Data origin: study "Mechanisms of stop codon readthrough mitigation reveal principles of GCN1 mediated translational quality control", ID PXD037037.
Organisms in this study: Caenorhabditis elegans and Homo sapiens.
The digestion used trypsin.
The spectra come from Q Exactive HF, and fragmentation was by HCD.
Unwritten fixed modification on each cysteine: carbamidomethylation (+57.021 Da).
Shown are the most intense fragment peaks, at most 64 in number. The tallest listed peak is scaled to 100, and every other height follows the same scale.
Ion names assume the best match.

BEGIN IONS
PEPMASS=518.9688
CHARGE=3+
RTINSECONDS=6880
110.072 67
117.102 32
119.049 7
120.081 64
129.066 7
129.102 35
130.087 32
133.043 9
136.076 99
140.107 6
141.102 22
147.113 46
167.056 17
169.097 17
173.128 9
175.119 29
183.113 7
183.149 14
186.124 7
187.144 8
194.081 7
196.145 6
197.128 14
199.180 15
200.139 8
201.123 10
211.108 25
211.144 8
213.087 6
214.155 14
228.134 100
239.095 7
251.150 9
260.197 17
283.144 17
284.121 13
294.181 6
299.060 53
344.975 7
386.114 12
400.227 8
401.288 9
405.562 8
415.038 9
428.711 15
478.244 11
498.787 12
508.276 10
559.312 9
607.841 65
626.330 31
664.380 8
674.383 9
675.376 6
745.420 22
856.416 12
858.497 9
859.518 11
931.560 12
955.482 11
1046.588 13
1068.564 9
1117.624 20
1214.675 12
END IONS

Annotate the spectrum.
147.113 y1 +K, 260.197 y2 +L, 931.560 y8, 1046.588 y9 +D, 1117.624 y10 +A, 559.312 y10^2+, 1214.675 y11 +P, 607.841 y11^2+, 405.562 y11^3+, 664.380 y12^2+ +I, 228.134 b2 +VQ, 129.102 y1-18, 130.087 y1-17, 211.108 b2-17, 200.139 a2

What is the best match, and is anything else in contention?
VQIPADSTLRDVLK - firm